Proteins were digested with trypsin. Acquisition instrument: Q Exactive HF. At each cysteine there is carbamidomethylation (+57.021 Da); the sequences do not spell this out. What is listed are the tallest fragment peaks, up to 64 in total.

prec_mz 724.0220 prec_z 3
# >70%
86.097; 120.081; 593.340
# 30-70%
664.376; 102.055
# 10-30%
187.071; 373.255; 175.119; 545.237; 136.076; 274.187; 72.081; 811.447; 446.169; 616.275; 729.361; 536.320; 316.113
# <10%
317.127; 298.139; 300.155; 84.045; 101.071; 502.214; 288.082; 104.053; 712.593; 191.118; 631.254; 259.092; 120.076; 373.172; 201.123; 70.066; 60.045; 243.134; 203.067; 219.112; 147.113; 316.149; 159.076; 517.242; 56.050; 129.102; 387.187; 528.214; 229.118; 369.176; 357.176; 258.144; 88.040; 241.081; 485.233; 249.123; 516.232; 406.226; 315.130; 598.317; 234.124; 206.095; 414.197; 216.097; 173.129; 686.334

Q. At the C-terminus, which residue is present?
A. Arginine [R].

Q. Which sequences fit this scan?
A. MGQEVAIDSLGEEFAGYVVR, 99%

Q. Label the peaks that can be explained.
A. 60.05 = imm(S) | 72.08 = imm(V) | 84.05 = imm(E-18) | 86.10 = imm(L/I) | 88.04 = imm(D) | 101.07 = imm(Q) | 102.06 = imm(E) | 104.05 = imm(M) | 120.08 = imm(F) | 136.08 = imm(Y) | 159.08 = int(GE-28) | 173.13 = int(SL-28) | 175.12 = y(1) | 187.07 = int(GE) | 191.12 = int(FA-28) | 201.12 = int(SL) | 203.07 = int(DS) | 219.11 = int(FA) | 229.12 = int(EV) | 241.08 = int(EE-18) | 258.14 = int(SLG) | 259.09 = int(EE) | 274.19 = y(2) | 298.14 = int(IDS-18) | 300.16 = int(EVA) | 315.13 = int(GQE) | 316.11 = int(GEE) | 316.15 = int(IDS) | 317.13 = b(3) | 357.18 = int(QEV) | 373.17 = int(DSLG) | 373.26 = y(3) | 387.19 = int(AIDS) | 406.23 = y(7)^2 | 414.20 = int(GQEV) | 446.17 = b(4) | 517.24 = a(5) | 528.21 = b(5)-17 | 536.32 = y(4) | 545.24 = b(5) | 593.34 = y(5) | 616.28 = b(6) | 664.38 = y(6) | 729.36 = b(7) | 811.45 = y(7)